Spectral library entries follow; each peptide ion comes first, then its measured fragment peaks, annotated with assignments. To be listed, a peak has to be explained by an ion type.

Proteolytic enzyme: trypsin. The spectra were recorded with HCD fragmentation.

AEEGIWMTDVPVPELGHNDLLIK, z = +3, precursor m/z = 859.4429
	pico 102.055 intens. 74 imm. E
	pico 129.102 intens. 51 y1-H2O
	pico 130.086 intens. 53 y1-NH3
	pico 147.113 intens. 127 y1
	pico 159.092 intens. 279 imm. W
	pico 169.134 intens. 196 int. VP-CO
	pico 173.092 intens. 355 a2
	pico 187.071 intens. 111 int. EG
	pico 197.129 intens. 150 int. VP
	pico 201.087 intens. 623 b2
	pico 217.082 intens. 81 int. TD
	pico 227.103 intens. 86 int. PE
	pico 260.197 intens. 107 y2
	pico 290.132 intens. 153 int. WM-CO
	pico 298.104 intens. 46 int. EEG-H2O
	pico 300.153 intens. 76 int. EGI
	pico 316.114 intens. 77 int. EEG
	pico 316.150 intens. 98 int. TDV
	pico 318.127 intens. 117 int. WM
	pico 330.132 intens. 76 b3
	pico 348.123 intens. 214 int. MTD
	pico 387.151 intens. 325 b4
	pico 413.203 intens. 74 int. TDVP
	pico 447.191 intens. 109 int. MTDV
	pico 472.240 intens. 266 a5
	pico 486.365 intens. 63 y4
	pico 500.235 intens. 108 b5
	pico 511.803 intens. 57 y9++
	pico 534.202 intens. 163 int. WMTD
	pico 624.851 intens. 754 y11++
	pico 686.314 intens. 95 b6
	pico 715.435 intens. 76 y6
	pico 722.912 intens. 271 y13++
	pico 772.446 intens. 87 y14++
	pico 852.496 intens. 70 y7
	pico 880.485 intens. 65 y16++
	pico 909.516 intens. 177 y8
	pico 1022.600 intens. 144 y9
	pico 1248.694 intens. 999 y11
	pico 1347.762 intens. 62 y12
	pico 1444.816 intens. 815 y13
Match probability: 99%

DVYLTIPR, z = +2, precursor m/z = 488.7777
	pico 136.076 intens. 999 imm. Y
	pico 175.119 intens. 109 y1
	pico 187.108 intens. 885 a2
	pico 215.103 intens. 190 b2
	pico 255.146 intens. 280 y2-NH3
	pico 272.172 intens. 190 y2
	pico 378.166 intens. 86 b3
	pico 385.256 intens. 62 y3
	pico 486.304 intens. 717 y4
	pico 581.376 intens. 44 y5-H2O
	pico 599.389 intens. 488 y5
	pico 762.452 intens. 526 y6
Match probability: 99%

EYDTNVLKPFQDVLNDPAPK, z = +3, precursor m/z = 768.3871
	pico 102.055 intens. 99 a1
	pico 120.081 intens. 120 imm. F
	pico 129.102 intens. 695 y1-H2O
	pico 130.086 intens. 98 y1-NH3
	pico 136.076 intens. 853 imm. Y
	pico 147.113 intens. 187 y1
	pico 186.124 intens. 83 int. NV-CO
	pico 189.087 intens. 82 int. DT-CO
	pico 199.071 intens. 94 int. DT-H2O
	pico 214.119 intens. 126 int. NV
	pico 216.098 intens. 174 int. TN
	pico 217.082 intens. 120 int. DT
	pico 217.133 intens. 121 int. PF-CO
	pico 226.155 intens. 116 y2-H2O
	pico 242.186 intens. 175 int. LK
	pico 244.166 intens. 910 y2
	pico 245.129 intens. 88 int. PF
	pico 265.118 intens. 694 a2
	pico 275.103 intens. 277 b2-H2O
	pico 293.113 intens. 72 b2
	pico 313.115 intens. 81 int. DTN-H2O
	pico 315.166 intens. 179 int. TNV
	pico 327.203 intens. 67 int. NVL
	pico 331.125 intens. 136 int. DTN
	pico 343.161 intens. 74 int. QDV
	pico 373.187 intens. 104 int. PFQ
	pico 390.130 intens. 195 b3-H2O
	pico 412.256 intens. 999 y4
	pico 430.193 intens. 146 int. DTNV
	pico 488.214 intens. 214 int. PFQD
	pico 491.178 intens. 169 b4-H2O
	pico 527.283 intens. 69 y5
	pico 605.220 intens. 75 b5-H2O
	pico 641.326 intens. 239 y6
	pico 670.846 intens. 151 y12++
	pico 704.289 intens. 203 b6-H2O
	pico 734.894 intens. 167 y13++
	pico 754.411 intens. 342 y7
	pico 791.437 intens. 69 y14++
	pico 853.481 intens. 136 y8
	pico 968.503 intens. 237 y9
	pico 1096.561 intens. 97 y10
	pico 1243.639 intens. 71 y11
	pico 1340.685 intens. 587 y12
Match probability: 90%

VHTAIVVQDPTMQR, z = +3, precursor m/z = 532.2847
	pico 101.071 intens. 191 imm. Q
	pico 110.071 intens. 537 imm. H
	pico 171.113 intens. 72 int. PT-CO
	pico 175.119 intens. 194 y1
	pico 199.108 intens. 34 int. PT
	pico 228.134 intens. 57 int. VQ
	pico 237.135 intens. 162 b2
	pico 239.115 intens. 51 int. HT
	pico 244.093 intens. 100 int. QD
	pico 286.152 intens. 45 y2-NH3
	pico 303.179 intens. 46 y2
	pico 316.663 intens. 187 y5++
	pico 338.183 intens. 82 b3
	pico 343.162 intens. 46 int. VQD
	pico 391.209 intens. 68 b4-H2O
	pico 409.219 intens. 132 b4
	pico 423.233 intens. 39 int. HTAI
	pico 434.218 intens. 90 y3
	pico 494.309 intens. 77 a5
	pico 504.295 intens. 81 b5-H2O
	pico 522.304 intens. 379 b5
	pico 535.266 intens. 200 y4
	pico 593.377 intens. 51 a6
	pico 603.363 intens. 126 b6-H2O
	pico 614.308 intens. 76 y5-H2O
	pico 615.293 intens. 56 y5-NH3
	pico 621.373 intens. 340 b6
	pico 632.319 intens. 999 y5
	pico 720.441 intens. 72 b7
	pico 747.346 intens. 181 y6
	pico 858.379 intens. 73 y7-NH3
	pico 875.403 intens. 94 y7
Match probability: 99%

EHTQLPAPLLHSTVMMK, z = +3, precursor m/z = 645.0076
	pico 104.053 intens. 246 imm. M
	pico 110.071 intens. 933 imm. H
	pico 129.102 intens. 441 y1-H2O
	pico 130.086 intens. 340 y1-NH3
	pico 141.102 intens. 97 int. PA-CO
	pico 147.113 intens. 539 y1
	pico 169.097 intens. 133 int. PA
	pico 183.149 intens. 169 int. LP-CO
	pico 211.144 intens. 238 int. LP
	pico 225.098 intens. 83 int. HS
	pico 230.114 intens. 490 int. TQ
	pico 239.114 intens. 164 a2
	pico 249.098 intens. 533 b2-H2O
	pico 251.151 intens. 136 int. LH
	pico 267.109 intens. 999 b2
	pico 278.153 intens. 266 y2
	pico 324.228 intens. 92 int. PLL
	pico 343.198 intens. 76 int. TQL
	pico 350.146 intens. 272 b3-H2O
	pico 367.173 intens. 90 int. HTQ
	pico 368.156 intens. 177 b3
	pico 379.234 intens. 76 int. LPAP
	pico 408.200 intens. 101 y7-H2O++
	pico 409.194 intens. 137 y3
	pico 417.204 intens. 260 y7++
	pico 425.215 intens. 73 int. HSTV
	pico 473.748 intens. 114 y8++
	pico 478.204 intens. 298 b4-H2O
	pico 496.215 intens. 219 b4
	pico 578.815 intens. 580 y10++
	pico 581.305 intens. 85 a5
	pico 591.289 intens. 286 b5-H2O
	pico 609.301 intens. 476 b5
	pico 614.334 intens. 72 y11++
	pico 662.859 intens. 218 b12++
	pico 696.342 intens. 376 y6
	pico 704.371 intens. 93 b13-H2O++
	pico 719.400 intens. 85 y13++
	pico 759.376 intens. 166 b7-H2O
	pico 777.390 intens. 315 b7
	pico 815.393 intens. 73 y7-H2O
	pico 833.402 intens. 557 y7
	pico 946.487 intens. 207 y8
	pico 987.523 intens. 85 b9
	pico 1059.571 intens. 91 y9
	pico 1156.622 intens. 370 y10
	pico 1324.714 intens. 289 b12
Match probability: 99%

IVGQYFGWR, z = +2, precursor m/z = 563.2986
	pico 101.071 intens. 56 imm. Q
	pico 120.081 intens. 104 imm. F
	pico 129.102 intens. 77 int. VG-CO
	pico 136.076 intens. 112 imm. Y
	pico 157.097 intens. 16 int. VG
	pico 158.093 intens. 29 y1-NH3
	pico 159.092 intens. 86 imm. W
	pico 175.119 intens. 135 y1
	pico 185.165 intens. 514 a2
	pico 186.087 intens. 69 int. GQ
	pico 213.160 intens. 121 b2
	pico 270.181 intens. 19 b3
	pico 285.155 intens. 23 int. VGQ
	pico 344.172 intens. 19 y2-NH3
	pico 349.151 intens. 37 int. GQY
	pico 401.193 intens. 35 y3-NH3
	pico 418.220 intens. 72 y3
	pico 548.262 intens. 40 y4-NH3
	pico 565.288 intens. 120 y4
	pico 711.325 intens. 31 y5-NH3
	pico 728.352 intens. 223 y5
	pico 839.384 intens. 24 y6-NH3
	pico 856.412 intens. 55 y6
	pico 896.403 intens. 62 y7-NH3
	pico 913.431 intens. 999 y7
	pico 1012.500 intens. 219 y8
Match probability: 99%